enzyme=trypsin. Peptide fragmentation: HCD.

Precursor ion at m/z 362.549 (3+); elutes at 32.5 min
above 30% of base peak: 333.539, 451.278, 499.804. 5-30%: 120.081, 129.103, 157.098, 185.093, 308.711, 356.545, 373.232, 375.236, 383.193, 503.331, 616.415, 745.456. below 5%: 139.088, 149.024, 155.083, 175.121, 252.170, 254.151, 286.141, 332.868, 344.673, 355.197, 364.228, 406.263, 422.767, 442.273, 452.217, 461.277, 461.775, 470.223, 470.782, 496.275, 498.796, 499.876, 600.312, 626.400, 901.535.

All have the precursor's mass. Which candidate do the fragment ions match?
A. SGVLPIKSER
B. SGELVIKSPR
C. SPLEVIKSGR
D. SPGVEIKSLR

SPGVEIKSLR, option D.

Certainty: 0.99
Ions assigned:
- y9 3+, 333.54
- y8 2+, 451.28
- y9 2+, 499.80
- a2, 157.10
- y3, 375.24
- y5 2+, 308.71
- y4, 503.33
- y6, 745.46
- int PGVE, 383.19
- b2, 185.09
- y5, 616.42
- y6 2+, 373.23
- precursor-H2O 3+, 356.55
- int GVE, 286.14
- y6-H2O 2+, 364.23
- y7 2+, 422.77
- int PGV, 254.15
- y1, 175.12
- y4 2+, 252.17
- b5, 470.22
- int PG, 155.08
- int PGVEI, 496.28
- y8-H2O 2+, 442.27
- b5-H2O, 452.22